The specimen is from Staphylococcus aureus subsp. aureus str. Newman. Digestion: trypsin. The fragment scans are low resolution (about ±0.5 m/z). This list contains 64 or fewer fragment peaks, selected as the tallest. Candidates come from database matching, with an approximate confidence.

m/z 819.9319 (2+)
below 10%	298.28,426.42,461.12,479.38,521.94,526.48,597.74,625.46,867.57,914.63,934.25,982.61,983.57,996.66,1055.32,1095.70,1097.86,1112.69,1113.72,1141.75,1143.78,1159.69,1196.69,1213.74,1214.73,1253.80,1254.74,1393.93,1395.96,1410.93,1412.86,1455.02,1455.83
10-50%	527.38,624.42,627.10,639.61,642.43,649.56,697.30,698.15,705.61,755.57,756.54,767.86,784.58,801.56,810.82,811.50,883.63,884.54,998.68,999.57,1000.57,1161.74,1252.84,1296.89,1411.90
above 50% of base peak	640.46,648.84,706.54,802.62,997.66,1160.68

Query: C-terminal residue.
That is arginine (R).

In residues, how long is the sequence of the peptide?
13 residues in total.

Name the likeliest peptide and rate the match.
NIDK[+8.0142]YNQDLTQIR[+10.0083] 0.99

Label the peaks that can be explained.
{"y_2": 298.28, "y_3": 426.42, "b_4": 479.38, "y_4": 527.38, "b_5-H2O": 624.42, "y_5": 640.46, "b_5": 642.43, "y_10^2": 648.84, "y_11^2": 706.54, "y_6": 755.57, "p-H2O^2": 810.82, "b_7-NH3": 867.57, "y_7": 883.63, "b_7": 884.54, "b_8-NH3": 982.61, "y_8": 997.66, "y_8 M+1": 998.68, "b_8": 999.57, "b_8 M+1": 1000.57, "b_9-NH3": 1095.70, "b_9": 1112.69, "y_9-NH3": 1143.78, "y_9": 1160.68, "y_9 M+1": 1161.74, "b_10-NH3": 1196.69, "b_10": 1213.74, "b_10 M+1": 1214.73, "y_10": 1296.89, "y_11-H2O": 1393.93, "y_11": 1411.90, "y_11 M+1": 1412.86}

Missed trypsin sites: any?
There are none.

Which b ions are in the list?
b4, b5, b7, b8, b9 and b10.